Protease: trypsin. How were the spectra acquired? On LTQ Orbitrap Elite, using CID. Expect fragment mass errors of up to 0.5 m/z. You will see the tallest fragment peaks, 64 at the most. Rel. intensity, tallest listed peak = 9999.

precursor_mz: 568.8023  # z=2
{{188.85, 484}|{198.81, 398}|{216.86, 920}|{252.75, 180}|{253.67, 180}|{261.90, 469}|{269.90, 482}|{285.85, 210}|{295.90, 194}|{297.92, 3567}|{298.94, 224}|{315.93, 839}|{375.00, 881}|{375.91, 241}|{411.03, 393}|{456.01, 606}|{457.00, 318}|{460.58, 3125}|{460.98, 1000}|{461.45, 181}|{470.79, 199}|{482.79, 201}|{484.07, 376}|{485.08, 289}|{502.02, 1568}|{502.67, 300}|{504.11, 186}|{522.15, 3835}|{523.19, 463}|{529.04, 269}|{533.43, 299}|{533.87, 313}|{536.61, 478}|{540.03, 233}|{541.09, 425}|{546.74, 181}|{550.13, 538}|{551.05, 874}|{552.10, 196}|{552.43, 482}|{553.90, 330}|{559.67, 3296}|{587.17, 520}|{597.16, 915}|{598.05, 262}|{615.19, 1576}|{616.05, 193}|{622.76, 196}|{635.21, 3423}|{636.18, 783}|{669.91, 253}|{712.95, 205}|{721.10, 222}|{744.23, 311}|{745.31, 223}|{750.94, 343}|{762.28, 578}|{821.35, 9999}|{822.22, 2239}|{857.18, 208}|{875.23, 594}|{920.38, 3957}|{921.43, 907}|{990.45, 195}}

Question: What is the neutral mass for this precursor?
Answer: It comes to 1135.590 Da, via (m/z − 1.00728) × 2.

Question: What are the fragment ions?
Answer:
  261.90 y2 +DK
  375.00 y3 +L
  522.15 y4 +F
  635.21 y5 +L
  821.35 y6 +W
  411.03 y6++
  920.38 y7 +V
  460.58 y7++
  216.86 b2 +DT
  315.93 b3 +V
  502.02 b4 +W
  615.19 b5 +L
  762.28 b6 +F
  875.23 b7 +L
  504.11 y4-H2O
  297.92 b3-H2O
  484.07 b4-H2O
  597.16 b5-H2O
  744.23 b6-H2O
  188.85 a2
  587.17 a5
  559.67 p-H2O++
  375.91 y3 isotope
  523.19 y4 isotope
  598.05 b5-H2O isotope
  616.05 b5 isotope
  636.18 y5 isotope
  822.22 y6 isotope
  921.43 y7 isotope

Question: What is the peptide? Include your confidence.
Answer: DTVWLFLDK, probability 99%

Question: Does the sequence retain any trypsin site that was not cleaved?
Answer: None.

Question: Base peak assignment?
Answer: The signal at m/z 821.35 corresponds to y6, namely the last 6 residues (WLFLDK), charge 1+.